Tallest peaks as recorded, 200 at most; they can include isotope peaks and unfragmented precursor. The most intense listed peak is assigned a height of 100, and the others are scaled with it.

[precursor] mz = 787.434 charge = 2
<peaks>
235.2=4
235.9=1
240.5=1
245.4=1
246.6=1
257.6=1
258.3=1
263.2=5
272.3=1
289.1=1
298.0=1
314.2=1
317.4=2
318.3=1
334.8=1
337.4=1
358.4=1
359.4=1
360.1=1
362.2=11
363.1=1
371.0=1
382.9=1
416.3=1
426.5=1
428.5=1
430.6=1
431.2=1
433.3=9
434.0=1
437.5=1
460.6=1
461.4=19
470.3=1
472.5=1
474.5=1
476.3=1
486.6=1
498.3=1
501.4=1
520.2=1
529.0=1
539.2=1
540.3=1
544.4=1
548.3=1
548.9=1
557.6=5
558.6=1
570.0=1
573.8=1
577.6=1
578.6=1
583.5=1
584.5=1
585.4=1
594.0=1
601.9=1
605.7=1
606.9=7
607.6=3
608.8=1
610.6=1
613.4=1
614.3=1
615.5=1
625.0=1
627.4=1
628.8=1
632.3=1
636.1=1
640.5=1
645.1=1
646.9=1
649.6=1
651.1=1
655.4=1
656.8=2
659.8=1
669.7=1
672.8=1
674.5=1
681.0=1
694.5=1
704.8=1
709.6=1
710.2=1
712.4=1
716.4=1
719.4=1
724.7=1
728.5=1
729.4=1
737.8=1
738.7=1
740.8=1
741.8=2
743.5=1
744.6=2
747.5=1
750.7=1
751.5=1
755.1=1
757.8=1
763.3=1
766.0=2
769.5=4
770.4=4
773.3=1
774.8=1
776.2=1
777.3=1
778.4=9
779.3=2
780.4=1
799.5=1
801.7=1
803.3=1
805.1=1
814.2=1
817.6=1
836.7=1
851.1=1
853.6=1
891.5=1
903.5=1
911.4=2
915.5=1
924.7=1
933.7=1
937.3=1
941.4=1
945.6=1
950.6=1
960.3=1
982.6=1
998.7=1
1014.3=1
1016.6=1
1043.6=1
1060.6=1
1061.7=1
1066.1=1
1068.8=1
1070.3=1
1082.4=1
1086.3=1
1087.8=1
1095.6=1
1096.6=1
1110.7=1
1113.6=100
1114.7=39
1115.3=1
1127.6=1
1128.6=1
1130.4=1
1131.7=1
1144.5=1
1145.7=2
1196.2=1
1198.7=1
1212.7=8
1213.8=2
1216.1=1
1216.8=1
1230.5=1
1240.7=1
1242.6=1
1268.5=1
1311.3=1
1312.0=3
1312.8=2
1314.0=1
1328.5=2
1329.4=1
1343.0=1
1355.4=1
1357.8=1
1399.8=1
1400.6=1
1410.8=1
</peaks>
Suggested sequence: VYVVPTNEELAIAR [confident, 99%]
Mods: none
Elemental formula: C71H116N18O22
Share of listed intensity explained: 68%
Bonds covered: 3 of 13
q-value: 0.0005
Protein: Acetate kinase (ackA, A0A1M5T9Y3)
Position in protein: 376-389
Organism: Butyrivibrio fibrisolvens
Precursor neutral mass: 1572.853 Da
Order taken from the database: V1-Y2, P5-R14
Fragment annotation: a2 235.2 | b2 263.2 | b3 362.2 | b3 isotope 363.1 | a4 433.3 | b4 461.4 | y10 2+ 557.6 | y11 2+ 606.9 | y12 2+ 656.8 | precursor-H2O 2+ 778.4 | y10 1113.6 | y10 isotope 1114.7 | y11 1212.7 | y11 isotope 1213.8

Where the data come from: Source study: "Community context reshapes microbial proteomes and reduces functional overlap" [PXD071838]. The enzyme used for digestion was trypsin. Spectra were acquired by CID fragmentation. The fragment scans are low resolution (about ±0.5 m/z).